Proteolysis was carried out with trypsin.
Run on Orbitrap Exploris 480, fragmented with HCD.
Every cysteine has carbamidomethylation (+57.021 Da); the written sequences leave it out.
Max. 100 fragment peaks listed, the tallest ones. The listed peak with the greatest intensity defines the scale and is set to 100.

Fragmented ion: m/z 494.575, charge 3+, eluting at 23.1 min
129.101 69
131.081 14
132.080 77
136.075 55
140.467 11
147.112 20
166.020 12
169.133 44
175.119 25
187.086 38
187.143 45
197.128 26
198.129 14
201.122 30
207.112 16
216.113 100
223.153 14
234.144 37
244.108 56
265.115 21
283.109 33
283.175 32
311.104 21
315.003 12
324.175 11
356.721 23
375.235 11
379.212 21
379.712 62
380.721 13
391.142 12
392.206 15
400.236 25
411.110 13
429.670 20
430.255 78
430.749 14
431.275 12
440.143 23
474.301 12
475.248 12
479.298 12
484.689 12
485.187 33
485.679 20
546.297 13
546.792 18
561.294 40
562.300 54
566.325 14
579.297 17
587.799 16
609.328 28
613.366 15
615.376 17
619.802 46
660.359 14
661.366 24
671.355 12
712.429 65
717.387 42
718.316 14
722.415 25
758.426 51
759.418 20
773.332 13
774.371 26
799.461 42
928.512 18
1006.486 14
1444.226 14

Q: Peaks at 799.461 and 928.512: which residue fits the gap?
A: They sit 129.051 apart, and that matches glutamate (E) (residue mass 129.043).

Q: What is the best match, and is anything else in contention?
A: GWM(ox)YESPGKPVSK
Est. probability: 99%
Competing matches: nothing close

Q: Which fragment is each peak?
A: 147.112 (y1 +K); 234.144 (y2 +S); 615.376 (y6); 712.429 (y7 +P); 356.721 (y7²⁺); 799.461 (y8 +S); 400.236 (y8²⁺); 928.512 (y9 +E); 546.297 (y10²⁺ +Y); 619.802 (y11²⁺ +M(ox)); 244.108 (b2 +GW); 391.142 (b3 +M(ox)); 129.101 (y1-H2O); 216.113 (a2); 283.175 (int(PGK)); 479.298 (int(PGKPV)); 566.325 (int(PGKPVS)); 136.075 (imm. Y)

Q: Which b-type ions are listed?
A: b2 and b3.

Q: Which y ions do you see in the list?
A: y1, y2, y6, y7, y8, y9, y10 and y11.